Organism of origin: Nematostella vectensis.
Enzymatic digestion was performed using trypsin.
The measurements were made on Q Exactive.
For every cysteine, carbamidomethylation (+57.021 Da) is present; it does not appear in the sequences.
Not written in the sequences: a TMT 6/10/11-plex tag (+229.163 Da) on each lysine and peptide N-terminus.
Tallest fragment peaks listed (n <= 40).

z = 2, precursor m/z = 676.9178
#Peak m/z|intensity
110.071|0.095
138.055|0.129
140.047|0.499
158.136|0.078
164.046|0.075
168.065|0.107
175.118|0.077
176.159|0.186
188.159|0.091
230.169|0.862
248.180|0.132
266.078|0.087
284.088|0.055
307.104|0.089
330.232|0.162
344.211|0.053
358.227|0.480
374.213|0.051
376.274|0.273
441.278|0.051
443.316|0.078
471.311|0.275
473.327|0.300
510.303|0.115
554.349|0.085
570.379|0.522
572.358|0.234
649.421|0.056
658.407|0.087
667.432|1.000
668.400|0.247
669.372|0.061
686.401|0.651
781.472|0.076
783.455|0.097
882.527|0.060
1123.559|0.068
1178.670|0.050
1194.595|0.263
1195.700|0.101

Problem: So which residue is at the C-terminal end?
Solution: Lysine, symbol K.

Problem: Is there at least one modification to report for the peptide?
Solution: No modifications to list.

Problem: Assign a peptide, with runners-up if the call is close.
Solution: QLTNPPPK
Posterior probability: 0.99

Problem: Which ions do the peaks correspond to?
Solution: intact tag 230.17; a1 330.23; b1 358.23; y1 376.27; a2 443.32; b2 471.31; y2 473.33; b3-H2O 554.35; y3 570.38; b3 572.36; y4-H2O 649.42; a4 658.41; y4 667.43; prec-NH3(2+) 668.40; b4-NH3 669.37; b4 686.40; y5 781.47; b5 783.46; y6 882.53